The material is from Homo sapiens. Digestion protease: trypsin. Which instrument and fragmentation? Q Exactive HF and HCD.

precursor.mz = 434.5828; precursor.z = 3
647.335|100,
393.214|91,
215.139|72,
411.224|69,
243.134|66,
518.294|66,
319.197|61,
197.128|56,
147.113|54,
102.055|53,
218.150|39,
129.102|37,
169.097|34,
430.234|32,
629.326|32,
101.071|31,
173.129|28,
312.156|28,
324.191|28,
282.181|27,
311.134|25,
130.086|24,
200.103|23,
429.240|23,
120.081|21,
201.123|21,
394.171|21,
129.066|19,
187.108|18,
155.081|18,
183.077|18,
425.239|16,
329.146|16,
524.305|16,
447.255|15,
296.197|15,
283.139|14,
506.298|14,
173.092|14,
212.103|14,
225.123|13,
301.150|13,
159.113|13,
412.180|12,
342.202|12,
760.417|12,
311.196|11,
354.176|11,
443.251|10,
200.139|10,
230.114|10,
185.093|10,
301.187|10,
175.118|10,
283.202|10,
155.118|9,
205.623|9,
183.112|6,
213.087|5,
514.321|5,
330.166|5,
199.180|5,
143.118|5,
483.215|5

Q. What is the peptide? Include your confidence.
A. {"EIVSLIEAQTAK": "99%"}

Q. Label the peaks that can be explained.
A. 101.071 -> Imm-Q | 102.055 -> a1 | 129.102 -> y1-H2O | 130.086 -> y1-NH3 | 147.113 -> y1 | 155.081 -> internal TA-H2O | 159.113 -> internal VS-CO | 169.097 -> internal VS-H2O | 173.092 -> internal TA | 187.108 -> internal VS | 200.103 -> internal AQ | 200.139 -> y2-H2O | 201.123 -> y2-NH3 | 212.103 -> internal QT-H2O | 215.139 -> a2 | 218.150 -> y2 | 225.123 -> b2-H2O | 230.114 -> internal QT | 243.134 -> b2 | 283.139 -> internal AQT-H2O | 301.150 -> internal AQT | 301.187 -> y3-H2O | 311.134 -> internal EAQ-H2O | 319.197 -> y3 | 324.191 -> b3-H2O | 329.146 -> internal EAQ | 342.202 -> b3 | 411.224 -> b4-H2O | 430.234 -> y4-NH3 | 443.251 -> internal SLIE | 447.255 -> y4 | 518.294 -> y5 | 524.305 -> b5-H2O | 629.326 -> y6-H2O | 647.335 -> y6 | 760.417 -> y7

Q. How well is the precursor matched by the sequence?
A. Error in ppm: +2.1 (calculated m/z 434.5819).

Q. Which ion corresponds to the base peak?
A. m/z 647.335 is labelled y6, which refers to the last 6 residues (EAQTAK), charge 1+.

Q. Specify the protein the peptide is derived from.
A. Pre-mRNA cleavage complex 2 protein Pcf11 (PCF11, O94913), residues 53 to 64.